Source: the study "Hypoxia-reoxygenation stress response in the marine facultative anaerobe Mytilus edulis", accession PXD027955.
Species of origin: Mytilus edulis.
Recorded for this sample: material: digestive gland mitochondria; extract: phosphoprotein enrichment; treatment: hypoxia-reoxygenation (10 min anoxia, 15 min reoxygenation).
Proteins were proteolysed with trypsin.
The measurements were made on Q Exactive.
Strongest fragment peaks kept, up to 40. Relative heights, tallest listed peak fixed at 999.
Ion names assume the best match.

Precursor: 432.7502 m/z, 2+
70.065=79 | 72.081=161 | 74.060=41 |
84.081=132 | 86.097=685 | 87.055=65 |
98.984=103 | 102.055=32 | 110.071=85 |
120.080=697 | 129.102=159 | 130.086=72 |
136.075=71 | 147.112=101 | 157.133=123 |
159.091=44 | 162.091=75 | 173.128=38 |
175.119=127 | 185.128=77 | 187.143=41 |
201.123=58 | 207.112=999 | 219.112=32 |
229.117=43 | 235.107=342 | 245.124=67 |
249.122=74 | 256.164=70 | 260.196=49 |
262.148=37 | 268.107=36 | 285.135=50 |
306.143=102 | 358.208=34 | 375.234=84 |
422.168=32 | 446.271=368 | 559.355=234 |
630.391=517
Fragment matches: 86.097 = immonium L/I, 120.080 = immonium F, 157.133 = int AI-CO, 173.128 = int LS-CO, 175.119 = y1, 185.128 = int AI, 201.123 = int LS, 207.112 = a2, 219.112 = int FA, 235.107 = b2, 245.124 = y2-NH3, 256.164 = int AIA, 262.148 = y2, 306.143 = b3, 358.208 = y3-NH3, 375.234 = y3, 446.271 = y4, 559.355 = y5, 630.391 = y6
Putative peptide: SFAIALSR (confidence 99%)
Mods: none | Chemical formula: C39H65N11O11 | Monoisotopic mass: 863.4865 Da | Bond coverage: 6 of 7 | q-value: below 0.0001 | Protein: CD109 (MEDL_2887, A0A8S3PUP2) | Protein positions: 540-547 | Protein's organism: Mytilus edulis | Residues whose order the peaks leave open: S1-F2